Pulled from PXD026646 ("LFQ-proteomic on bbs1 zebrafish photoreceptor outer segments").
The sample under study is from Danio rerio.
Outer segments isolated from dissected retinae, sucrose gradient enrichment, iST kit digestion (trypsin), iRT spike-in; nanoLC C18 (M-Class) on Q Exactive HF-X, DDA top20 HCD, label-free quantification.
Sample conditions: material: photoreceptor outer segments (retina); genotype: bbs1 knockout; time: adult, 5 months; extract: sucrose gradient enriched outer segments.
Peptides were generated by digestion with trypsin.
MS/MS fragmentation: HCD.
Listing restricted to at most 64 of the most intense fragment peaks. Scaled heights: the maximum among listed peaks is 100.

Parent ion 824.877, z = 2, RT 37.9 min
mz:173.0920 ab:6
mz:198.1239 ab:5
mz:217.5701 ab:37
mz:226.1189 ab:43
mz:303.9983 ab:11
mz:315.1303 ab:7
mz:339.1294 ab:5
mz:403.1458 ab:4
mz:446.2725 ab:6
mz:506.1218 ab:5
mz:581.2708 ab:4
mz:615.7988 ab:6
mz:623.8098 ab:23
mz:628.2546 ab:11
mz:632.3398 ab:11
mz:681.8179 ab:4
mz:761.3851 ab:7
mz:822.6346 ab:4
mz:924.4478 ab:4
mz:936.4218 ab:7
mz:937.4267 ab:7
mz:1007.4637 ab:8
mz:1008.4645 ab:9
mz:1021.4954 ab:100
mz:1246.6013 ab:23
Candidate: EASDPQPYEGESALR
Confidence in the match: 90%
Modified residues: none
Bonds covered: 6 of 14
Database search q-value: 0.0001
Source protein: F-actin-capping protein subunit alpha (capza1b, Q6ZM50)
Protein positions: 104-118
Interpreted peaks: 446.2725 y4 | 632.3398 y6 +GE | 761.3851 y7 +E | 924.4478 y8 +Y | 1021.4954 y9 +P | 1246.6013 y11 +PQ | 623.8098 y11²⁺ | 403.1458 b4 | 628.2546 b6 +PQ | 173.0920 a2 | 198.1239 int PQ-CO | 226.1189 int PQ